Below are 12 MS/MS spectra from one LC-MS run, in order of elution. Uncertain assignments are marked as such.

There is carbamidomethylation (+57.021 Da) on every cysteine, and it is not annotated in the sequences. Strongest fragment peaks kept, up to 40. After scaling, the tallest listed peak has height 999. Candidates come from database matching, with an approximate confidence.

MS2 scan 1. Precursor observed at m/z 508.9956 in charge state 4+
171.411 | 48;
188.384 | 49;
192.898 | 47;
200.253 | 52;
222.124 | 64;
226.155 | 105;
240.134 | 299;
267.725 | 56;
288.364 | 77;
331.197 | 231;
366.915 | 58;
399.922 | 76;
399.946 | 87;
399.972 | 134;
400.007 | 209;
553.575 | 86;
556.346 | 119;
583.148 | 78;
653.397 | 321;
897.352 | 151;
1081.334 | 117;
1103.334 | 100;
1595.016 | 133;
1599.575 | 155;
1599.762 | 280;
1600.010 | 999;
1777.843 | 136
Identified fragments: no ion series assigned
Peptide call: none found

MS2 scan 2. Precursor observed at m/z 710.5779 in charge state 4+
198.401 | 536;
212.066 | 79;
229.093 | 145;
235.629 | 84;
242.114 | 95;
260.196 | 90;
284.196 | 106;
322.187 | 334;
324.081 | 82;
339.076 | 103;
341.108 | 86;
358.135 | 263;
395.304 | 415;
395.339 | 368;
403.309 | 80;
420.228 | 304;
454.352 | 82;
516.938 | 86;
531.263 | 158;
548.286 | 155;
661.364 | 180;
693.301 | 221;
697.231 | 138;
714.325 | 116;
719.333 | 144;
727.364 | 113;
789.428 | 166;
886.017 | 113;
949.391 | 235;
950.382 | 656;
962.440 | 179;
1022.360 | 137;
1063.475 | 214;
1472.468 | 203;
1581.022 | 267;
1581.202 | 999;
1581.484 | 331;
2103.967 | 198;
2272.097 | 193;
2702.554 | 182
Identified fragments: 260.196 [y2 +LK] | 661.364 [y5 +WNT] | 789.428 [y6 +Q] | 322.187 [y5-H2O++]
Peptide call: (pyro)-QLSCDQVITNQYDTQCIQWNTLK (prob. 60%) or TSAENNHSSPVQHTQSNTEQIQCIK with an M+1 precursor (prob. 15%)

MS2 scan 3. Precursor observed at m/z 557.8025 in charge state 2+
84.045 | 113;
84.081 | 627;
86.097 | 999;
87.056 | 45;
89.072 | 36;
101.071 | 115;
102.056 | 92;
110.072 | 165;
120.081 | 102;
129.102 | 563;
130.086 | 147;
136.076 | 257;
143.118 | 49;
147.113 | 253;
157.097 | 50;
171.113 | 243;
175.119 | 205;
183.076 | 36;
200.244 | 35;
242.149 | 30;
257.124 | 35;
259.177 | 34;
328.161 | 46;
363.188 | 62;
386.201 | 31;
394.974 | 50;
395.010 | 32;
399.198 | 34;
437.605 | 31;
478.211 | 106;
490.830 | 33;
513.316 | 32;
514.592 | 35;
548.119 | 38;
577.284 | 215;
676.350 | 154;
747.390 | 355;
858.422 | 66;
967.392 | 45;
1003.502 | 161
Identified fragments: no ion series assigned
Peptide call: unidentified
Seems to contain ions of: IGAQAVVDSEK (2+, m/z 558.80): 147.113 [y1] | 171.113 [b2] | 242.149 [b3] | 363.188 [y3] | 478.211 [y4] | 577.284 [y5] | 676.350 [y6] | 747.390 [y7] | 1003.502 [y10]

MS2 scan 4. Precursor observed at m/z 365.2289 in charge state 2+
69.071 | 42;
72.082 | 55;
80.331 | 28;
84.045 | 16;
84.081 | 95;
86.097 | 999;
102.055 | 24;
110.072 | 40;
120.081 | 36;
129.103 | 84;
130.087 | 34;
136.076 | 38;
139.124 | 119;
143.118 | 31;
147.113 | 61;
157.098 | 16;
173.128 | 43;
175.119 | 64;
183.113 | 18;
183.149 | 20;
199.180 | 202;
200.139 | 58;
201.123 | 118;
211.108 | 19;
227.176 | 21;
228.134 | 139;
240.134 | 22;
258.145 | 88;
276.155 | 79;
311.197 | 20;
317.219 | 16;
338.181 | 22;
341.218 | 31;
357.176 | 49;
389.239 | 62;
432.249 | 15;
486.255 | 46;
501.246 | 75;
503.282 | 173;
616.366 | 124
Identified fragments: 147.113 [y1 +K] | 276.155 [y2 +E] | 389.239 [y3 +I] | 616.366 [y6 +GGI] | 228.134 [b3 +LGG] | 341.218 [b4 +I] | 129.103 [y1-H2O] | 130.087 [y1-NH3] | 258.145 [y2-H2O] | 143.118 [a2] | 200.139 [a3] | 199.180 [II-CO internal] | 227.176 [II internal] | 84.045 [immonium E-H2O] | 84.081 [immonium K-NH3] | 86.097 [immonium L/I] | 102.055 [immonium E]
Peptide call: LGGIIEK (prob. 80%)

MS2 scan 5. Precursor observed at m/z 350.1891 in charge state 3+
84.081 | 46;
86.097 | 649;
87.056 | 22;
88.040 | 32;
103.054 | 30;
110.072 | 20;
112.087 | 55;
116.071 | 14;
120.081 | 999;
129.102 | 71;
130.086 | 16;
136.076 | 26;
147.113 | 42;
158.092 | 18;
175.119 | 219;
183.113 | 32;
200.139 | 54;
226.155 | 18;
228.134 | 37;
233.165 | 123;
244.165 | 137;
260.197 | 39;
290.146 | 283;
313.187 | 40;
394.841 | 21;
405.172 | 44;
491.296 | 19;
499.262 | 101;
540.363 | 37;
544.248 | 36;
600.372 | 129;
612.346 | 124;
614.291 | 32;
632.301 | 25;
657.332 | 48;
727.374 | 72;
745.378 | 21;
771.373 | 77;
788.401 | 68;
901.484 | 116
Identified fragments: 175.119 [y1 +R] | 290.146 [y2 +D] | 405.172 [y3 +D] | 788.401 [y6 +NLR] | 901.484 [y7 +I] | 158.092 [y1-NH3] | 544.248 [y4-NH3] | 657.332 [y5-NH3] | 771.373 [y6-NH3] | 233.165 [a2] | 200.139 [IN-CO internal] | 228.134 [IN internal] | 499.262 [NLRD internal] | 86.097 [immonium L/I] | 87.056 [immonium N] | 88.040 [immonium D] | 112.087 [immonium R-NH3] | 120.081 [immonium F]
Peptide call: FINLRDDR (prob. 90%)

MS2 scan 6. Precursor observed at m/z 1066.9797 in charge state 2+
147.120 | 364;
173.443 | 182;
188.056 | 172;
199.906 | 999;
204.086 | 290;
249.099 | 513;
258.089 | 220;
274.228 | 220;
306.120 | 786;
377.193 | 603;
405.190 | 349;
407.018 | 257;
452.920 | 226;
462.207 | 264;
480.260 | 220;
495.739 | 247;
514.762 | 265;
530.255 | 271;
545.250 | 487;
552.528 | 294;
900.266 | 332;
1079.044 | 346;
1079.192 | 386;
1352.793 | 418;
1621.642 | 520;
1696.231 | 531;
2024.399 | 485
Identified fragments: 249.099 [b2 +(pyro)-QH] | 306.120 [b3 +G] | 405.190 [b4 +V] | 462.207 [b5 +G] | 545.250 [b6-H2O] | 377.193 [a4]
Peptide call: (pyro)-QHGVGTGASSNTSDTNFSGLGR (prob. 60%)

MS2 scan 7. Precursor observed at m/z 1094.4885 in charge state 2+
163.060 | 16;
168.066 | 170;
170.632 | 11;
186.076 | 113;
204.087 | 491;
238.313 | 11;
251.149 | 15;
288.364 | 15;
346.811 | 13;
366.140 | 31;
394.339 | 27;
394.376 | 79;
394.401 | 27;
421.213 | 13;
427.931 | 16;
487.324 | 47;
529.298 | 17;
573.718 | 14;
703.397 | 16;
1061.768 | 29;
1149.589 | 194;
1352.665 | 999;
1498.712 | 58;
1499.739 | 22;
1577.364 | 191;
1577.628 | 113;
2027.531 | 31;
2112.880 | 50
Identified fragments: no ion series assigned
Peptide call: unidentified

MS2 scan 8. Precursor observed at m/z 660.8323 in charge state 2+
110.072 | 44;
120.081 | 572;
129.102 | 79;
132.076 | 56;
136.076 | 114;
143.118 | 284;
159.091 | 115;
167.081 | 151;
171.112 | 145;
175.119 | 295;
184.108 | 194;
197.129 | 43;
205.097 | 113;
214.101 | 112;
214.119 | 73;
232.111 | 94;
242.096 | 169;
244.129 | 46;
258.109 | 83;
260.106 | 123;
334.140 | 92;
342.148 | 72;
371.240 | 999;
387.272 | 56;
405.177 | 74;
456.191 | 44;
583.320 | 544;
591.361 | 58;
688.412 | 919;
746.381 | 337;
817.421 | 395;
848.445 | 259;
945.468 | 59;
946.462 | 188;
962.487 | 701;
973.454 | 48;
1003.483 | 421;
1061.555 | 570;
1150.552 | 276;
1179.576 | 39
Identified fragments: 175.119 [y1 +R] | 371.240 [y3 +PV] | 583.320 [y5 +PD] | 746.381 [y6 +Y] | 817.421 [y7 +A] | 946.462 [y8 +E] | 1003.483 [y9 +G] | 1150.552 [y10 +F] | 171.112 [b2 +AV] | 143.118 [a2] | 197.129 [PV internal] | 205.097 [FG internal] | 258.109 [GEA internal] | 334.140 [FGE internal] | 405.177 [FGEA internal] | 120.081 [immonium F] | 136.076 [immonium Y]
Peptide call: AVFGEAYPDPVR (prob. 99%)
Probable second peptide in the scan: QMVNCPGFLVR (2+, m/z 660.83): 260.106 [b2] | 387.272 [y3] | 591.361 [y5] | 688.412 [y6] | 848.445 [y7] | 962.487 [y8] | 1061.555 [y9]

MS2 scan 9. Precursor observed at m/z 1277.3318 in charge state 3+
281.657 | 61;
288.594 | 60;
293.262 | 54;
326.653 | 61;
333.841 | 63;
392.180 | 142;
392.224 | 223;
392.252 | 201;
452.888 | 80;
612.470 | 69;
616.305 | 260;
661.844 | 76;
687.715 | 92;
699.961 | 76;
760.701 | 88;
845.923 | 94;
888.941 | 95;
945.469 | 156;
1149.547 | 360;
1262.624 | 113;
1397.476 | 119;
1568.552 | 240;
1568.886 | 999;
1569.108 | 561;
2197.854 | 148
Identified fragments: 616.305 [y6] | 945.469 [y9 +SIE] | 1149.547 [y11 +GF] | 1262.624 [y12 +L]
Peptide call: AFGPGLVGGVVNKPAVFVVETNGETGALGFSIEGPSEAR (prob. 60%)

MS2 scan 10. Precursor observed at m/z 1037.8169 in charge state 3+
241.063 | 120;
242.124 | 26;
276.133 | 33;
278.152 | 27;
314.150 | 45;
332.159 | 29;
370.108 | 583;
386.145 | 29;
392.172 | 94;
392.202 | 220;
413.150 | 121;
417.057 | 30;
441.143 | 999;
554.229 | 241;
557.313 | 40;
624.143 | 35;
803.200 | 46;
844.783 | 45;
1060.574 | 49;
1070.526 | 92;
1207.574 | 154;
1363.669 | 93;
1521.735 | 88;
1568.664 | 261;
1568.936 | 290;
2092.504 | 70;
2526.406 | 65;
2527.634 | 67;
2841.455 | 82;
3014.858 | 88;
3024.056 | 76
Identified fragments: no ion series assigned
Peptide call: no peptide assigned

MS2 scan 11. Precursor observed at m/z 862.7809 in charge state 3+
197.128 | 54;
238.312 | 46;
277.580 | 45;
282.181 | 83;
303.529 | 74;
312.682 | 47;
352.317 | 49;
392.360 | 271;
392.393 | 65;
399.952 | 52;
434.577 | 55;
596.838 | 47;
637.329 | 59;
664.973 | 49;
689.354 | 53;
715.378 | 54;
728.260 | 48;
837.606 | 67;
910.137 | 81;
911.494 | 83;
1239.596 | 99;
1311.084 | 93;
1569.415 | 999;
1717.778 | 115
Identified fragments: 637.329 [y5] | 1239.596 [y10] | 715.378 [b7] | 911.494 [b9-H2O]
Peptide call: QTGFPALITIFSAPNYLDVYNNK (prob. 60%)

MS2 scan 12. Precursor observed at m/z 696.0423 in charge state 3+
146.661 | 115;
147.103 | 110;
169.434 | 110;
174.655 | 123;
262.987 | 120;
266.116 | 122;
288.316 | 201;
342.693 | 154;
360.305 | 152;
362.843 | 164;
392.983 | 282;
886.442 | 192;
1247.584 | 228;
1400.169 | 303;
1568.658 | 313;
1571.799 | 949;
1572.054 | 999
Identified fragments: no ion series assigned
Peptide call: no confident match

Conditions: This one is from Schistosoma mansoni. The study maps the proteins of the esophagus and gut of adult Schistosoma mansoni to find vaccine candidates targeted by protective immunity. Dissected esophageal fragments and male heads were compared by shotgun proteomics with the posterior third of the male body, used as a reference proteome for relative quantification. Sample details: material: esophageal fragment; time: adult, 45 days after mouse infection. The sample was digested using trypsin.